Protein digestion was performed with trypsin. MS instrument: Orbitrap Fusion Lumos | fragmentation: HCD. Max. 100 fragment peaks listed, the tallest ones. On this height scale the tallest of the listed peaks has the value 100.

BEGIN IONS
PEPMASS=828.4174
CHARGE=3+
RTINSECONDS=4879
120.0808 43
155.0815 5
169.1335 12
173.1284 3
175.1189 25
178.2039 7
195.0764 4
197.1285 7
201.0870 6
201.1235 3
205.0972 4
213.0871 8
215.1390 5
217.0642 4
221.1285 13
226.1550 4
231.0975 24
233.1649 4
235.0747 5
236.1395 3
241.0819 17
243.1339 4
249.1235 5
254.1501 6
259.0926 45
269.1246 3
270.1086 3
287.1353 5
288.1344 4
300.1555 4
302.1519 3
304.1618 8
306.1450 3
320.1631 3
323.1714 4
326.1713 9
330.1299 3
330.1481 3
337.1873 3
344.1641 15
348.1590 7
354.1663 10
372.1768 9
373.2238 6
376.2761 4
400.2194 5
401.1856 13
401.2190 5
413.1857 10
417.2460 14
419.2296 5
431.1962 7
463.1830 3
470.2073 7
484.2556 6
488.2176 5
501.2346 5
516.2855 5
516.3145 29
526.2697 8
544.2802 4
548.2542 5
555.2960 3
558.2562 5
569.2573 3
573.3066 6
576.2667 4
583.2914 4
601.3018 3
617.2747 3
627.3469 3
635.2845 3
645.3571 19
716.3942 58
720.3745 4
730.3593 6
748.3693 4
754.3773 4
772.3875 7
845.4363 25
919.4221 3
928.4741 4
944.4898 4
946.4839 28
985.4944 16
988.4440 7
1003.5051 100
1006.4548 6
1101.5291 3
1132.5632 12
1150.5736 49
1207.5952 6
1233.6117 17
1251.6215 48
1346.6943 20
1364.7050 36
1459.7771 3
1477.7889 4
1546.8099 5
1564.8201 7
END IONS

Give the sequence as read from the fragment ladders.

Precursor record: m/z 828.4174 | charge 3+ | neutral mass 2482.230 Da.

The y series goes from the C-terminus, and its starting value is water plus a proton (19.018):
y1 175.1189: +156.1011 = R
y2 304.1618: +129.0429 = E
y3 417.2460: +113.0842 = L/I
y4 516.3145: +99.0685 = V
y5 645.3571: +129.0426 = E
y6 716.3942: +71.0371 = A
y7 845.4363: +129.0421 = E
y8 946.4839: +101.0476 = T
y9 1003.5051: +57.0212 = G
y10 1150.5736: +147.0685 = F
y11 1251.6215: +101.0479 = T
y12 1364.7050: +113.0835 = L/I
y13 1477.7889: +113.0839 = L/I
y14 1564.8201: +87.0312 = S
Going from the last y ion to the whole peptide (MH+): 918.42 = a stretch that the mass alone does not identify

b series, read from the N-terminus, beginning at a proton (1.007):
b2 259.0926: +258.0853 = a mass that would fit E + E
b3 372.1768: +113.0842 = L/I
b5 576.2667: +204.0899 = tentatively F + G, order unknown
b7 772.3875: +196.1208 = tentatively P + V, order unknown
b8 919.4221: +147.0346 = M(+15.99)
b9 1006.4548: +87.0327 = S

Reading, N- to C-terminus: <258.0853>L<204.0899><196.1208>M[Oxidation]SLLTFGTEAEVLER (unresolved stretches are given as masses). Any L could be I.

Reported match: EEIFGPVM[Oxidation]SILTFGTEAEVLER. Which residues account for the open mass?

258.0853 = EE (calculated 258.085)
204.0899 = FG (calculated 204.090)
196.1208 = PV (calculated 196.121)
Peptide mass: 2482.230 Da (calculated).

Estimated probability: 99%
Explained peaks: {"175.1189": "y1+", "304.1618": "y2+", "417.2460": "y3+", "516.3145": "y4+", "645.3571": "y5+", "716.3942": "y6+", "845.4363": "y7+", "946.4839": "y8+", "1003.5051": "y9+", "1150.5736": "y10+", "1251.6215": "y11+", "1364.7050": "y12+", "1477.7889": "y13+", "1564.8201": "y14+", "259.0926": "b2+", "372.1768": "b3+", "576.2667": "b5+", "772.3875": "b7+", "919.4221": "b8+", "1006.4548": "b9+", "287.1353": "y2-NH3+", "400.2194": "y3-NH3+", "627.3469": "y5-H2O+", "928.4741": "y8-H2O+", "985.4944": "y9-H2O+", "1132.5632": "y10-H2O+", "1233.6117": "y11-H2O+", "1346.6943": "y12-H2O+", "1459.7771": "y13-H2O+", "1546.8099": "y14-H2O+", "241.0819": "b2-H2O+", "354.1663": "b3-H2O+", "501.2346": "b4-H2O+", "558.2562": "b5-H2O+", "754.3773": "b7-H2O+", "988.4440": "b9-H2O+", "1101.5291": "b10-H2O+", "231.0975": "a2+", "155.0815": "int. GP", "169.1335": "int. PV-CO", "173.1284": "int. SI-CO", "197.1285": "int. PV", "201.0870": "int. EA", "201.1235": "int. SI", "205.0972": "int. FG", "215.1390": "int. LT", "217.0642": "int. M[Oxidation]S-H2O", "221.1285": "int. TF-CO", "235.0747": "int. M[Oxidation]S", "243.1339": "int. EI", "249.1235": "int. TF", "254.1501": "int. GPV", "288.1344": "int. TFG-H2O", "300.1555": "int. AEV", "302.1519": "int. FGP", "306.1450": "int. TFG", "330.1299": "int. EAE", "330.1481": "int. M[Oxidation]SI-H2O", "344.1641": "int. PVM[Oxidation]", "348.1590": "int. M[Oxidation]SI", "401.1856": "int. GPVM[Oxidation]", "401.2190": "int. FGPV", "419.2296": "int. LTFG", "431.1962": "int. PVM[Oxidation]S", "544.2802": "int. PVM[Oxidation]SI", "120.0808": "imm(F)"}